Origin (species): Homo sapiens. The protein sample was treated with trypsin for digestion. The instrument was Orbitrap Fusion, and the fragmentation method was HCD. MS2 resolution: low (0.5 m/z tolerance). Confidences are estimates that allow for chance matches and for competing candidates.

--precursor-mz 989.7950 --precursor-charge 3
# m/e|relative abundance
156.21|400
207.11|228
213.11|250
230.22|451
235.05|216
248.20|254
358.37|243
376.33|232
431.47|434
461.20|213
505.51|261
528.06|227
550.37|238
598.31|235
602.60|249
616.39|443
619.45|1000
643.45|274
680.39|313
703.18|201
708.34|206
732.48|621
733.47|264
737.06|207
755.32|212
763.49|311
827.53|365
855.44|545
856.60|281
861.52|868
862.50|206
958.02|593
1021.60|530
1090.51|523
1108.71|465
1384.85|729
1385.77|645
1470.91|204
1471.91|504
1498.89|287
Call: [TMT6plex]-QTC[Carbamidomethyl]LEC[Carbamidomethyl]SFEIPDFPNHFPTYVH
Probability: 0.99
Other candidates: nothing close
Modifications: a TMT 6/10/11-plex tag on the N-terminus, carbamidomethylation on C3 and carbamidomethylation on C6
Calculated monoisotopic mass: 2966.3570 Da
Mass error: +2.1 ppm
Intensity explained: 57%
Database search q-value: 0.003
Taxon: Homo sapiens
Precursor neutral mass: 2966.363 Da
Order not shown by the fragments: F8-E9, P11-D12, F13-H16, P18-V21
Peak labels:
156.21  y1
616.39  y5
763.49  y6
1470.91  y12
703.18  y17(3+)
358.37  b1
230.22  b2(2+)
619.45  b3
732.48  b4
861.52  b5
1021.60  b6
1108.71  b7
1384.85  b9
855.44  b12(2+)
431.47  a2
733.47  b4 13C
862.50  b5 13C
1385.77  b9 13C